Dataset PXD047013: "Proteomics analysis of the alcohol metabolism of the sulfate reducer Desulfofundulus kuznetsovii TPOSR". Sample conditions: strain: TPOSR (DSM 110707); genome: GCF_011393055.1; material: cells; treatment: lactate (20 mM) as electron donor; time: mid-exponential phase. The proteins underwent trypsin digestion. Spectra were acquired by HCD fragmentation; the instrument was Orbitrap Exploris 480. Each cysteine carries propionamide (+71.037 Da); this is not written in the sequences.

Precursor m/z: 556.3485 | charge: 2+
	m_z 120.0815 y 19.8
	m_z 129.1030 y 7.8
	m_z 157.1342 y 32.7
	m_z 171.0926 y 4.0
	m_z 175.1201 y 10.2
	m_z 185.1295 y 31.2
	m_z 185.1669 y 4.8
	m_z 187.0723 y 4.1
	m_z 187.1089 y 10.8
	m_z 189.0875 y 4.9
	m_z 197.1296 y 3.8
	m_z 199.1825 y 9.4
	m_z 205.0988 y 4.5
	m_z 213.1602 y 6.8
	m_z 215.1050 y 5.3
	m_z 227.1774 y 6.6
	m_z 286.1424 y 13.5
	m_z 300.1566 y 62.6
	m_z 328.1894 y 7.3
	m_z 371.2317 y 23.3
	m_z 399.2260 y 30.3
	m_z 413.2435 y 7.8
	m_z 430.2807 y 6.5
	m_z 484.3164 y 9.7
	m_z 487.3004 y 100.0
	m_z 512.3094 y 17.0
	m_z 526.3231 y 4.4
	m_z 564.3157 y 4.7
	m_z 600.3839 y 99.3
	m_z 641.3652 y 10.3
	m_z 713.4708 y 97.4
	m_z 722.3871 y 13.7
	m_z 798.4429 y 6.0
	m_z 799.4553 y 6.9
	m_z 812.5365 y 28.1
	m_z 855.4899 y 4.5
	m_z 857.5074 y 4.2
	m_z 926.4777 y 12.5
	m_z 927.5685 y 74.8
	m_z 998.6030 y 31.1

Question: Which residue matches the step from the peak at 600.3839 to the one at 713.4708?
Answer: Difference 113.0869, in line with leucine or isoleucine (L/I) (residue mass 113.0841).

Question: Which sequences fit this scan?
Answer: {"IADVLLGALAR": 0.99}

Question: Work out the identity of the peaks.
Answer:
y1: 175.1201
y4: 430.2807
y5: 487.3004
y6: 600.3839
y7: 713.4708
y8: 812.5365
y9: 927.5685
y10: 998.6030
b2: 185.1295
b3: 300.1566
b4: 399.2260
b5: 512.3094
a2: 157.1342
a4: 371.2317
a5: 484.3164
internal-VL-CO: 185.1669
internal-AD: 187.0723
internal-DV-CO: 187.1089
internal-LL-CO: 199.1825
internal-VL: 213.1602
internal-DV: 215.1050
internal-LL: 227.1774
internal-ADV: 286.1424
internal-DVL: 328.1894

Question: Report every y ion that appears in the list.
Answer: y1, y4, y5, y6, y7, y8, y9 and y10.

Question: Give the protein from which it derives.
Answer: N-methylhydantoinase B (SAMN02745219_00377, A0A1M6BBF4, Desulfofundulus thermosubterraneus), residues 345 to 355.

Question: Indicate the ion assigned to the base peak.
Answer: Peak at m/z 487.3004, assigned y5: the last 5 residues (GALAR), charge 1+.